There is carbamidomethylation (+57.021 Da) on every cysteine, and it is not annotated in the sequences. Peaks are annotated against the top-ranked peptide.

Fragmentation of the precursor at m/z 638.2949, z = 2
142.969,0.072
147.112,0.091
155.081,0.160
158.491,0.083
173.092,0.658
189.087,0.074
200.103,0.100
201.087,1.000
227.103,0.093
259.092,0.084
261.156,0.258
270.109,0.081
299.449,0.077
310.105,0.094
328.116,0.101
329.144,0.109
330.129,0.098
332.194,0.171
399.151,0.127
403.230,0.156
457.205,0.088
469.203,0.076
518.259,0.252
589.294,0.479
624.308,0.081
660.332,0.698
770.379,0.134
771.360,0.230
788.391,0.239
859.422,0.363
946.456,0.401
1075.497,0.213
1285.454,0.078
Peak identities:
| m/z | ion |
|---|---|
| 147.11 | y1 |
| 261.16 | y2 |
| 332.19 | y3 |
| 403.23 | y4 |
| 518.26 | y5 |
| 589.29 | y6 |
| 660.33 | y7 |
| 788.39 | y8 |
| 859.42 | y9 |
| 946.46 | y10 |
| 1075.50 | y11 |
| 201.09 | b2 |
| 330.13 | b3 |
| 770.38 | y8-H2O |
| 771.36 | y8-NH3 |
| 399.15 | b4-H2O |
| 173.09 | a2 |
| 200.10 | internal AQ |
| 259.09 | internal EE |
| 329.14 | internal AADA |
Match: AEESAQAADAANK (99%)
Chemical formula: C50H82N16O23 | Error: +1.1 ppm | Share of listed intensity explained: 83% | Backbone bonds with an ion: 11 of 12 | Protein: Calcium-regulated actin-bundling protein C-terminal domain-containing protein (EHI_004550, C4LYR5) | Protein positions: 173-185 | Order not fixed by the main ion series: A1-E2

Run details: Source species: Entamoeba histolytica HM-1:IMSS. The digesting enzyme was trypsin. Data acquired on Orbitrap Fusion Lumos.